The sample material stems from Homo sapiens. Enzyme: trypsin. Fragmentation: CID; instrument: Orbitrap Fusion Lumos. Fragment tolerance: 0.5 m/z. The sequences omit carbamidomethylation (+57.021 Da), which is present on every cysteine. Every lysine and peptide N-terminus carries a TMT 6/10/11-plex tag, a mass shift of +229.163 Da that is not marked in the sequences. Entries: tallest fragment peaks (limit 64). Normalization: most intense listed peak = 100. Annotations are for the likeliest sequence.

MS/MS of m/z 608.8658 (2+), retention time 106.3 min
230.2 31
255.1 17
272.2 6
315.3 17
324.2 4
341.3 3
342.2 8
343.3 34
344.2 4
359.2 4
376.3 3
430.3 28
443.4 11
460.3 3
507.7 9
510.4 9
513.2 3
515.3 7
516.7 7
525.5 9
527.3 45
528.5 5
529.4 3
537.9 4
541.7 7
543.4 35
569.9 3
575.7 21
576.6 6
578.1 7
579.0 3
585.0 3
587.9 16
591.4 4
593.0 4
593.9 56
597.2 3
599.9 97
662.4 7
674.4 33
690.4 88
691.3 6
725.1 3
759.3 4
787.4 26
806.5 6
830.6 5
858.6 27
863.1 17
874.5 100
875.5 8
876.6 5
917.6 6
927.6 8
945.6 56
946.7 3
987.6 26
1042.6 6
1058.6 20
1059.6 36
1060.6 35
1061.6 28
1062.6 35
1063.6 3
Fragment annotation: y2 = 272.2, y3 = 359.2, y5 = 527.3, y6 = 674.4, y7 = 787.4, y8 = 874.5, b1 = 343.3, b3 = 543.4, b4 = 690.4, b6 = 858.6, b7 = 945.6, b8 = 1042.6, y3-H2O = 341.3, y3-NH3 = 342.2, y5-NH3 = 510.4, b3-H2O = 525.5, b7-H2O = 927.6, a1 = 315.3, a3 = 515.3, a4 = 662.4, a6 = 830.6, a7 = 917.6, y2-NH3 or y5-H2O²⁺ = 255.1, y4 or b2 = 430.3, precursor-H2O²⁺ = 599.9, y5 13C = 528.5, b4 13C = 691.3, y8 13C = 875.5, b7 13C = 946.7
Top hit: LSLFPASPR (secure)
Formula: C54[13C]4H94N13[15N]O14
Calculated monoisotopic mass: 1215.7178 Da
Precursor mass error: -0.7 ppm
Share of listed intensity explained: 62%
Bonds covered: 7 of 8
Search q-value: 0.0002
Protein's organism: Homo sapiens
Observed mass: 1215.717 Da